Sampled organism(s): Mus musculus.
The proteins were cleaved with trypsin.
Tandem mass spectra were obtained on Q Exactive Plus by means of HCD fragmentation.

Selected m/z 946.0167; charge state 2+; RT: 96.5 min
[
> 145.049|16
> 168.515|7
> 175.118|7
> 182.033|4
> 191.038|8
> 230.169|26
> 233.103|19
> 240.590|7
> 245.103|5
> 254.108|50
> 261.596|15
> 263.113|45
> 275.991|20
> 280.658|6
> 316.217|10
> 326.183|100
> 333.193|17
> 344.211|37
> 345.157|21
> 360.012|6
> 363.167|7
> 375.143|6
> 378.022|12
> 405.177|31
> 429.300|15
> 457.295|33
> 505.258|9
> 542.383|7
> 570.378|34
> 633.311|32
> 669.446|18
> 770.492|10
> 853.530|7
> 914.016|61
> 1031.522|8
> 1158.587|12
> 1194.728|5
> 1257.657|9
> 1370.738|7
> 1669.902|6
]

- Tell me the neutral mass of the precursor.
  Evaluating 2 × (m/z − 1.00728) gives 1890.019 Da.

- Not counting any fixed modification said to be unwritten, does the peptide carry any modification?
  Yes. What should be reported: a TMT 6/10/11-plex tag on the N-terminus, oxidation on M6 and carbamidomethylation on C12.

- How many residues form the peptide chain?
  14 residues in total.

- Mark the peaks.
  y1 = 175.118; cleaved tag = 230.169; a1 = 316.217; b1 = 344.211; y3-NH3 = 375.143; a2 = 429.300; b2 = 457.295; y4 = 505.258; a3 = 542.383; b3 = 570.378; y5 = 633.311; b4 = 669.446; b5 = 770.492; b6-CH4SO = 853.530; p-CH4SO^2 = 914.016; y10-CH4SO = 1158.587; b9-CH4SO = 1194.728; y11-CH4SO = 1257.657; y12-CH4SO = 1370.738

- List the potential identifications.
  1. (+229.16)-NLLVTM(+15.99)LIDQLC(+57.02)GR - near certain, 99%

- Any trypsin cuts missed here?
  Zero missed sites.

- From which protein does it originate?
  Acetyl-CoA carboxylase 1 (Acaca, Q5SWU9), residues 1037 to 1050.